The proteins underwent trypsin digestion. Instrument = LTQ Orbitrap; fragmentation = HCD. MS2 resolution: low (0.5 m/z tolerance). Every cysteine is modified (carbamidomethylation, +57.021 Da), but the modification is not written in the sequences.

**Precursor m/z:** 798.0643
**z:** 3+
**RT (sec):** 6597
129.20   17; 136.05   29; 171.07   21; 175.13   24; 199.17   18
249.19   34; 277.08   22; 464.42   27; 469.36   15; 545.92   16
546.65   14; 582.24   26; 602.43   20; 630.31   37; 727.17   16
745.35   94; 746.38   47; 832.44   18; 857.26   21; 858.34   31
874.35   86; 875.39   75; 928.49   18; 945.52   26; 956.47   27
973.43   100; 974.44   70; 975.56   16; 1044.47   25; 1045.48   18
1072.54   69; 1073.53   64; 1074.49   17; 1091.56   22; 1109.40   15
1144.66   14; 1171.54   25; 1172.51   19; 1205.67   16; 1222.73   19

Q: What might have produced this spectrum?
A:
  FEPQDQLYSLVVVEDNNNIR (prob. 0.99)

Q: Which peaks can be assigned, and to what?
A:
| m/z | ion |
|---|---|
| 136.05 | imm Y |
| 175.13 | y1+ |
| 249.19 | a2+ |
| 277.08 | b2+ |
| 602.43 | b10-H2O++ |
| 630.31 | y5+ |
| 745.35 | y6+ |
| 746.38 | y6+ isotope |
| 857.26 | y7-NH3+ |
| 858.34 | b7+ |
| 874.35 | y7+ |
| 956.47 | y8-NH3+ |
| 973.43 | y8+ |
| 974.44 | y8+ isotope |
| 1044.47 | b18-H2O++ or b18-NH3++ |
| 1072.54 | y9+ |
| 1109.40 | b19++ |
| 1171.54 | y10+ |
| 1172.51 | y10+ isotope |

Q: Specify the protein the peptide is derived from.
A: Pregnancy zone protein isoform X5 (a2m3a, A0A8M6YXV1), residues 173 to 192.

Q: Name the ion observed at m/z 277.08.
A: m/z 277.08 corresponds to b2+, i.e. the first 2 residues (FE), charge 1+.

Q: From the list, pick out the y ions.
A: y1, y5, y6, y7, y8, y9 and y10.